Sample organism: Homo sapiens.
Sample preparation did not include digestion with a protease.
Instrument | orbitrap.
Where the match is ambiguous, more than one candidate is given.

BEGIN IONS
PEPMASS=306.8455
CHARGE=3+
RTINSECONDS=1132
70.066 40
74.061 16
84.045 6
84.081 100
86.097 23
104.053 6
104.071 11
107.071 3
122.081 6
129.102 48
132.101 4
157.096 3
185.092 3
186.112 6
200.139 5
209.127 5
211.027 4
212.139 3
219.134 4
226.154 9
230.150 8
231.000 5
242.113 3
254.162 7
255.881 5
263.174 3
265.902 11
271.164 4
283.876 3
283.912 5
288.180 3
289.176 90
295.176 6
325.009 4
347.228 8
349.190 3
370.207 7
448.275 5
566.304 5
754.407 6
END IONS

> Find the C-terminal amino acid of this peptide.
That is leucine or isoleucine (L/I).

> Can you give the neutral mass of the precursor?
In daltons, 917.515, from (m/z − 1.00728) × 3.

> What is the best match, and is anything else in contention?
KPSGTTKSL
Confidence: 0.99

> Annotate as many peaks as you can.
y1 132.101 | y2 219.134 | y3 347.228 | y4 448.275 | b2 226.154 | b3^2 157.096 | b4 370.207 | b2-17 209.127 | b3-18 295.176 | internal PSG 242.113 | immonium P 70.066 | immonium T 74.061 | immonium K-17 84.081 | immonium L/I 86.097

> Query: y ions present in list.
y1, y2, y3 and y4.

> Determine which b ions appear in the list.
b2, b3 and b4.

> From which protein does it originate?
GRB10-interacting GYF protein 2 (GIGYF2, Q6Y7W6), residues 994 to 1002.

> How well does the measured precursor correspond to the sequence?
The mass error is -3.8 ppm, as the calculated m/z is 306.8467.